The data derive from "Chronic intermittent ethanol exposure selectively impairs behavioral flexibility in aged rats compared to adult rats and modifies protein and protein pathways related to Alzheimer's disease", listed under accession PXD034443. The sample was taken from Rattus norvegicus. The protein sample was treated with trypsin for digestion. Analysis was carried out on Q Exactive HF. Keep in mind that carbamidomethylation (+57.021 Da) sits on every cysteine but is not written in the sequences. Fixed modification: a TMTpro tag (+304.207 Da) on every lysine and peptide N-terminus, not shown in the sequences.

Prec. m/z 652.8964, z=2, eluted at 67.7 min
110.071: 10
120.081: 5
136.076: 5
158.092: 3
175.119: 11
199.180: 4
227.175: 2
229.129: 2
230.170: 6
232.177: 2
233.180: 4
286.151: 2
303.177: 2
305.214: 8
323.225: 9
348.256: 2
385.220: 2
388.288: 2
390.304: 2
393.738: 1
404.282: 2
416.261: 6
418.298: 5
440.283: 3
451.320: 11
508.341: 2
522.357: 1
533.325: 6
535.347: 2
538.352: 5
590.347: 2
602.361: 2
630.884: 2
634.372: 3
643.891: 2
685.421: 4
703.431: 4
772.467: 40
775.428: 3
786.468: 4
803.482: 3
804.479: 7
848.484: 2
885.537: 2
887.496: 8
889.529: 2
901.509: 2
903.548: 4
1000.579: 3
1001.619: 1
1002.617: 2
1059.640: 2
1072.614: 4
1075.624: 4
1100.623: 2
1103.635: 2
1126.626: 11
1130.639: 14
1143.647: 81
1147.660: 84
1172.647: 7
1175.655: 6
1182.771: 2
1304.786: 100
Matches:
  LDGLTVVGAR [99%]
Elemental formula: C51[13C]7H102N14[15N]2O17; Theoretical neutral mass: 1303.7784 Da; Precursor error: -0.1 ppm; Intensity explained: 41%; Bond coverage: 9 of 9; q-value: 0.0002; Order not fixed by the main ion series: none
Fragment annotation: 158.092 y1-NH3, 175.119 y1, 229.129 y2-NH3, 286.151 y3-NH3, 303.177 y3, 305.214 intact tag, 385.220 y4-NH3, 390.304 a1, 418.298 b1, 533.325 b2, 590.347 b3, 602.361 y6, 643.891 precursor-H2O++, 685.421 b4-H2O, 703.431 b4, 772.467 y8, 786.468 b5-H2O, 804.479 b5, 885.537 b6-H2O, 887.496 y9, 903.548 b6, 1002.617 b7, 1059.640 b8, 1304.786 precursor